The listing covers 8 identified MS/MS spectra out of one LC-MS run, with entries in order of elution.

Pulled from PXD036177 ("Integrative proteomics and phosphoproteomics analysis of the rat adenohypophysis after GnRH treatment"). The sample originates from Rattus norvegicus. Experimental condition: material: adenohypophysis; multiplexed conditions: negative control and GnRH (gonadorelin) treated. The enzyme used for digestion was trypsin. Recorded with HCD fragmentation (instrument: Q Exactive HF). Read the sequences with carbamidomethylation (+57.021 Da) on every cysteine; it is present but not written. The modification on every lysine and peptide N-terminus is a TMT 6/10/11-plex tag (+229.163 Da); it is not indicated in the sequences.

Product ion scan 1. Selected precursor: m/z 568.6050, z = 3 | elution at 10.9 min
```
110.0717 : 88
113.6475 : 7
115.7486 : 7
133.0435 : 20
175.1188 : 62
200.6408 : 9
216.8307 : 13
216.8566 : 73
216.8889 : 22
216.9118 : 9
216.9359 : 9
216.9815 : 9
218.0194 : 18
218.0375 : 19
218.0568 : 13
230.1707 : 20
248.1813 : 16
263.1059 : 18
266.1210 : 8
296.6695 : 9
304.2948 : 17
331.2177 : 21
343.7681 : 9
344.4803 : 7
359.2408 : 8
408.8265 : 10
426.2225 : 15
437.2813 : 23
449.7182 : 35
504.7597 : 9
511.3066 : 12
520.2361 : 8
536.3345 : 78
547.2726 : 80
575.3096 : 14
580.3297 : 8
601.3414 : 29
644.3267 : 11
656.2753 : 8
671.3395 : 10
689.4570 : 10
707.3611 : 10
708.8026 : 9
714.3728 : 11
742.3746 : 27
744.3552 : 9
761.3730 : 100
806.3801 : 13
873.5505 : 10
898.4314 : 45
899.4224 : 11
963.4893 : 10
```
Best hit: TPM(ox)CAHCNQAIR
Assignment confidence: secure
Chemical formula: C65[13C]4H115N22[15N]O21S3; Order not fixed by the main ion series: P2-M3, C4-A5, N8-Q9
Annotation: 175.1188 (y1), 359.2408 (y3), 601.3414 (y5), 761.3730 (y6), 898.4314 (y7), 449.7182 (y7^2), 331.2177 (b1), 575.3096 (b3), 806.3801 (b5), 708.8026 (b10^2), 511.3066 (b3-64), 671.3395 (b4-64), 742.3746 (b5-64), 547.2726 (precursor-64^3), 110.0717 (imm H), 133.0435 (imm C(cam)), 230.1707 (intact tag)

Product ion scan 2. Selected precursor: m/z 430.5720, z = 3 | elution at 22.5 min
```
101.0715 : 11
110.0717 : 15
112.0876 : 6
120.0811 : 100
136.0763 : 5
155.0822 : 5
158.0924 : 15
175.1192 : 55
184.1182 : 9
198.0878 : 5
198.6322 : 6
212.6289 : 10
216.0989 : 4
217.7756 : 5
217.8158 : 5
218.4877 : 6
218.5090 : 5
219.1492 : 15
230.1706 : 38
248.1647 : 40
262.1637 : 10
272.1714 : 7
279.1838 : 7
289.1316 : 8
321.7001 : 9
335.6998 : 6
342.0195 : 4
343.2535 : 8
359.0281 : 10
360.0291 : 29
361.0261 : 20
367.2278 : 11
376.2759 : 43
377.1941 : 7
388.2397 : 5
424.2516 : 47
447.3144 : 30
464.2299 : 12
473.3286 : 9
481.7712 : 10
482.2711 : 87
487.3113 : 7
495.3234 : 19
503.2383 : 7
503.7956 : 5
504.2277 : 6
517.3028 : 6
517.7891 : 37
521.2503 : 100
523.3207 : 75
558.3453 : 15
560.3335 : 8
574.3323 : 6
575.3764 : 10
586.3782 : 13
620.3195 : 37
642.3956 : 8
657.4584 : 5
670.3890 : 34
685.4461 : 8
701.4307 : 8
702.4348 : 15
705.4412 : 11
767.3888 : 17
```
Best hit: HGVFVGSAMR
Assignment confidence: secure
Chemical formula: C54[13C]4H93N16[15N]O14S; Order not fixed by the main ion series: A8-M9
Annotation: 175.1192 (y1), 377.1941 (y3), 464.2299 (y4), 521.2503 (y5), 620.3195 (y6), 767.3888 (y7), 367.2278 (b1), 184.1182 (b1^2), 424.2516 (b2), 212.6289 (b2^2), 523.3207 (b3), 262.1637 (b3^2), 670.3890 (b4), 335.6998 (b4^2), 158.0924 (y1-17), 289.1316 (y2-17), 503.2383 (y5-18), 504.2277 (y5-17), 495.3234 (a3), 642.3956 (a4), 198.0878 (int. GSA-18), 216.0989 (int. GSA), 110.0717 (imm H), 112.0876 (imm R-17), 120.0811 (imm F), 230.1706 (intact tag)

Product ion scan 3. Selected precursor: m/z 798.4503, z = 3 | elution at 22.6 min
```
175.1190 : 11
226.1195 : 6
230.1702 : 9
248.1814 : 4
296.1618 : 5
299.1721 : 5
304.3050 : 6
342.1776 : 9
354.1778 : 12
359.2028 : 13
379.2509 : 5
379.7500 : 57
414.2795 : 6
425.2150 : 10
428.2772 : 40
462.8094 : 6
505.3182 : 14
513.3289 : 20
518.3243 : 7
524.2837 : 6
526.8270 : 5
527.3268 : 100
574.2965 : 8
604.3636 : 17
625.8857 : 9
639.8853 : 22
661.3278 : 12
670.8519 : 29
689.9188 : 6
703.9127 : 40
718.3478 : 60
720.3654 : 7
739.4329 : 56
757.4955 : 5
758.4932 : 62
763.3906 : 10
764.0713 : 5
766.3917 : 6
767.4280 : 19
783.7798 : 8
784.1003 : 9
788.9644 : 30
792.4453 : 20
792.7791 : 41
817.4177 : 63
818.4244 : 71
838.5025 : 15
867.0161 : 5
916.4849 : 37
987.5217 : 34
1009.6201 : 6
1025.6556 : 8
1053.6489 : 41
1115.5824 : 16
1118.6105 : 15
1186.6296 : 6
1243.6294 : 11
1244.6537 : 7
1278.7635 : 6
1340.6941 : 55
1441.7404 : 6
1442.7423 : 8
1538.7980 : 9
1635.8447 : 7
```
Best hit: KGNPPTPGAQAVVGSSQPSR
Assignment confidence: secure
Chemical formula: C97[13C]8H175N29[15N]2O32; Order not fixed by the main ion series: K1-N3, S16-Q17, P18-S19
Annotation: 175.1190 (y1), 359.2028 (y3), 574.2965 (y5), 661.3278 (y6), 718.3478 (y7), 817.4177 (y8), 916.4849 (y9), 987.5217 (y10), 1115.5824 (y11), 1186.6296 (y12), 1243.6294 (y13), 1340.6941 (y14), 670.8519 (y14^2), 1441.7404 (y15), 1538.7980 (y16), 1635.8447 (y17), 818.4244 (y17^2), 758.4932 (b3), 379.7500 (b3^2), 428.2772 (b4^2), 1053.6489 (b6), 527.3268 (b6^2), 604.3636 (b8^2), 1278.7635 (b9), 639.8853 (b9^2), 703.9127 (b10^2), 739.4329 (b11^2), 788.9644 (b12^2), 838.5025 (b13^2), 867.0161 (b14^2), 342.1776 (y3-17), 518.3243 (b6-18^2), 1025.6556 (a6), 792.4453 (precursor-18^3), 792.7791 (precursor-17^3), 226.1195 (int. QP), 296.1618 (int. PPT), 299.1721 (int. QAV), 354.1778 (int. PGAQ), 425.2150 (int. PGAQA), 524.2837 (int. PGAQAV), 230.1702 (intact tag), 1442.7423 (y15 13C)

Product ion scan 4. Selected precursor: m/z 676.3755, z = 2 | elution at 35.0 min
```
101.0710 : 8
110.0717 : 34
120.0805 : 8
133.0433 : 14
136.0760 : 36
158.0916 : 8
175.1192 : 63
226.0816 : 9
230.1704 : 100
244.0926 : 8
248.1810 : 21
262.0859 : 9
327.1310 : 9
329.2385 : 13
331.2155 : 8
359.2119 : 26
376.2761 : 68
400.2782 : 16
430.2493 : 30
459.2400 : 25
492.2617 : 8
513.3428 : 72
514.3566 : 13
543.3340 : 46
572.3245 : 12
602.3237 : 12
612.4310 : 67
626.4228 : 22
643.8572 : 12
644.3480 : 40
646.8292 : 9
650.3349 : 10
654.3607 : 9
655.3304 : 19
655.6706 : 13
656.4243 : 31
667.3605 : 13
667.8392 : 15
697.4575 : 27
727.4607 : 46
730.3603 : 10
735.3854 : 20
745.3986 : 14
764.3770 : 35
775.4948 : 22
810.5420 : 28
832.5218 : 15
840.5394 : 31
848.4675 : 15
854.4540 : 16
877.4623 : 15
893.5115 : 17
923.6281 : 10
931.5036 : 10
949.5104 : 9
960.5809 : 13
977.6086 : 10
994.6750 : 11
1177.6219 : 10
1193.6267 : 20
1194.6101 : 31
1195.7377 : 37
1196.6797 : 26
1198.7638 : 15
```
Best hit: NDLYITVER
Assignment confidence: secure
Chemical formula: C57[13C]4H99N14[15N]O19; Order not fixed by the main ion series: N1-D2, V7-E8
Annotation: 175.1192 (y1), 893.5115 (y7), 459.2400 (b2), 572.3245 (b3), 735.3854 (b4), 848.4675 (b5), 949.5104 (b6), 1177.6219 (b8), 158.0916 (y1-17), 931.5036 (b6-18), 667.3605 (precursor-18^2), 136.0760 (imm Y), 230.1704 (intact tag)

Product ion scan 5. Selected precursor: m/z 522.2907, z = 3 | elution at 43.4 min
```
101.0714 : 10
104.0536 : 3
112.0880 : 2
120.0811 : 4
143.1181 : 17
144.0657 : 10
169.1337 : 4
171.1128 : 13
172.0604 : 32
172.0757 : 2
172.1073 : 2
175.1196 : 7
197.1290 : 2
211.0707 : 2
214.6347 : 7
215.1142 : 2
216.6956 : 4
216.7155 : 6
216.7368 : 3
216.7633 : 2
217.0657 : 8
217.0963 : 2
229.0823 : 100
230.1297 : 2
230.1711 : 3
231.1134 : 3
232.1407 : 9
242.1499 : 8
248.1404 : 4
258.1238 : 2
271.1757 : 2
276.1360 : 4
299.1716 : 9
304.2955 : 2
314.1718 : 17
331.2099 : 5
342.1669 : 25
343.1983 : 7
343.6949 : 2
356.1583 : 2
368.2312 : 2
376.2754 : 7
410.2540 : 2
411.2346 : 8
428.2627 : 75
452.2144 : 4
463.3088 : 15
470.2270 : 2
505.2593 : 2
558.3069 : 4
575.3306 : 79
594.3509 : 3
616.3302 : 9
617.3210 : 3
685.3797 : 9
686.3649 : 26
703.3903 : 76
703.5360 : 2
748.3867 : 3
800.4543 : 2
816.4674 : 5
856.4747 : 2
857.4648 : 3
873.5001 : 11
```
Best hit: EWAALGNMSK
Assignment confidence: probable
Chemical formula: C64[13C]8H115N15[15N]2O19S; Order not fixed by the main ion series: E1-A3, A4-L5
Annotation: 376.2754 (y1), 463.3088 (y2), 594.3509 (y3), 616.3302 (b3), 800.4543 (b5), 857.4648 (b6), 748.3867 (y5-17), 104.0536 (imm M), 230.1711 (intact tag)

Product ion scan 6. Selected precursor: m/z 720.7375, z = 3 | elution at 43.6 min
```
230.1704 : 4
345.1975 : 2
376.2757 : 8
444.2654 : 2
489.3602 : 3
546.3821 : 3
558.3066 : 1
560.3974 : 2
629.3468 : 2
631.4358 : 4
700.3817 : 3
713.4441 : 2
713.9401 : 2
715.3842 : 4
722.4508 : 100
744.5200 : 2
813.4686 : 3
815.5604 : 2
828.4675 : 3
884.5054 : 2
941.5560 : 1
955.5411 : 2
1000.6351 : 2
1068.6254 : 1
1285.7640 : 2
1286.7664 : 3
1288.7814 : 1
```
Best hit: GGEIEILTNTDNQGIK
Assignment confidence: probable
Chemical formula: C87[13C]8H160N22[15N]2O32; Order not fixed by the main ion series: G1-E5, T8-Q13
Annotation: 376.2757 (y1), 489.3602 (y2), 546.3821 (y3), 715.3842 (b5), 828.4675 (b6), 941.5560 (b7), 230.1704 (intact tag)

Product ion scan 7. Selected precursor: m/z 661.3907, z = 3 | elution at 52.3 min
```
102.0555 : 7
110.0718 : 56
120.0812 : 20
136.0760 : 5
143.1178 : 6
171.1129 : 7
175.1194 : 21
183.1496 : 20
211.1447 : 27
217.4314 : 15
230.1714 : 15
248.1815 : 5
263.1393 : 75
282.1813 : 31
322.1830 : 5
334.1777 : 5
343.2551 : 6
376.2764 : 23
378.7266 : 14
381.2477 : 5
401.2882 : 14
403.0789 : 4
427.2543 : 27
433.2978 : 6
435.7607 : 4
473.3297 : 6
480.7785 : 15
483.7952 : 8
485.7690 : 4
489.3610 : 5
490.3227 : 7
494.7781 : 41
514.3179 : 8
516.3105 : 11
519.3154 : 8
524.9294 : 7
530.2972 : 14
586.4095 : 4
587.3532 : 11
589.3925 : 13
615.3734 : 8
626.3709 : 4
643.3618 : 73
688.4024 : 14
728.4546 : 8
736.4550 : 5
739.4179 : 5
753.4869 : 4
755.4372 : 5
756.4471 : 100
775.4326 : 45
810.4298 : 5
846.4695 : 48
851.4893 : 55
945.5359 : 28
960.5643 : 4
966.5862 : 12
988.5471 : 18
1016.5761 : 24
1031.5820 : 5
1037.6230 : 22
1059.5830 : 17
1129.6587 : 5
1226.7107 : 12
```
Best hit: LGNELPLAVASTADLIR
Assignment confidence: secure
Chemical formula: C85[13C]4H153N22[15N]O27; Order not fixed by the main ion series: G2-N3
Annotation: 175.1194 (y1), 401.2882 (y3), 516.3105 (y4), 587.3532 (y5), 688.4024 (y6), 775.4326 (y7), 846.4695 (y8), 945.5359 (y9), 1016.5761 (y10), 1129.6587 (y11), 1226.7107 (y12), 343.2551 (b1), 514.3179 (b3), 643.3618 (b4), 756.4471 (b5), 966.5862 (b7), 1037.6230 (b8), 739.4179 (b5-17), 728.4546 (a5), 143.1178 (int. AV-28), 171.1129 (int. AV), 183.1496 (int. LP-28), 211.1447 (int. LP), 282.1813 (int. PLA), 381.2477 (int. PLAV), 102.0555 (imm E), 230.1714 (intact tag)

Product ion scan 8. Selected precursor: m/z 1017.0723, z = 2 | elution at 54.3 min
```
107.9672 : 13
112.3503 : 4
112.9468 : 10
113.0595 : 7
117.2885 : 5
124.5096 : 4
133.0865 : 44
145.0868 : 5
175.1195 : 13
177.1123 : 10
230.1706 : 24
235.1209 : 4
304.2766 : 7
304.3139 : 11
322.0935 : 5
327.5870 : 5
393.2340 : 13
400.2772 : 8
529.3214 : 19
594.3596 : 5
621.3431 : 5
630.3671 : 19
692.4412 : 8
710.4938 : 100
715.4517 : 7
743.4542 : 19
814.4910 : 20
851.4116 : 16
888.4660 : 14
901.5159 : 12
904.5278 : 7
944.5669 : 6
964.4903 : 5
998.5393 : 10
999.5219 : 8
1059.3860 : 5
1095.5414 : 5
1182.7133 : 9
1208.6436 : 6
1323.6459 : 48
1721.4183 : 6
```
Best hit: YTQNDLMIDPLIVLR
Assignment confidence: probable
Chemical formula: C89[13C]4H154N21[15N]O26S; Order not fixed by the main ion series: T2-D5, I8-D9, P10-L14
Annotation: 175.1195 (y1), 710.4938 (y6), 393.2340 (b1), 851.4116 (b5), 964.4903 (b6), 1095.5414 (b7), 1323.6459 (b9), 230.1706 (intact tag)